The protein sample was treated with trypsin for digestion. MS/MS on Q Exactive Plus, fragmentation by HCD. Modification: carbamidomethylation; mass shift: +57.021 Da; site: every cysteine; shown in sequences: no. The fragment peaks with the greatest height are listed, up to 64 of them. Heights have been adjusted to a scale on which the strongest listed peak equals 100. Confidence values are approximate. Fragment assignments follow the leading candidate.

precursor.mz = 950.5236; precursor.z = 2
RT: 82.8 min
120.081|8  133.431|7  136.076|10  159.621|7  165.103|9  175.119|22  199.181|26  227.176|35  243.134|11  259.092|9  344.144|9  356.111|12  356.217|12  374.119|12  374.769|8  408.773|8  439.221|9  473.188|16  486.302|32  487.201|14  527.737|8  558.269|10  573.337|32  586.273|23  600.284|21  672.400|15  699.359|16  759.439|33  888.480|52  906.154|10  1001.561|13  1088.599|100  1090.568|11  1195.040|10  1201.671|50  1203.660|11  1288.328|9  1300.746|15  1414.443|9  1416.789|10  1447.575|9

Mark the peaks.
175.119: y1 +R; 486.302: y4 +PTL; 573.337: y5 +S; 672.400: y6 +V; 759.439: y7 +S; 888.480: y8 +E; 1001.561: y9 +I; 1088.599: y10 +S; 1201.671: y11 +I; 1300.746: y12 +V; 227.176: b2 +LL; 356.217: b3 +E; 600.284: b5 +ED; 699.359: b6 +V; 199.181: a2; 243.134: internal LE; 259.092: internal EE; 344.144: internal EDV; 356.111: internal EED-H2O; 374.119: internal EED; 473.188: internal EEDV; 487.201: internal LEED

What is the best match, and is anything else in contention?
LLEEDVISIESVSPTLR
ID confidence: 99%

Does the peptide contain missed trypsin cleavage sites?
There are none.

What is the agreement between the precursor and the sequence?
The theoretical m/z is 950.5173, which gives an error of +6.6 ppm.

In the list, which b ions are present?
b2, b3, b5 and b6.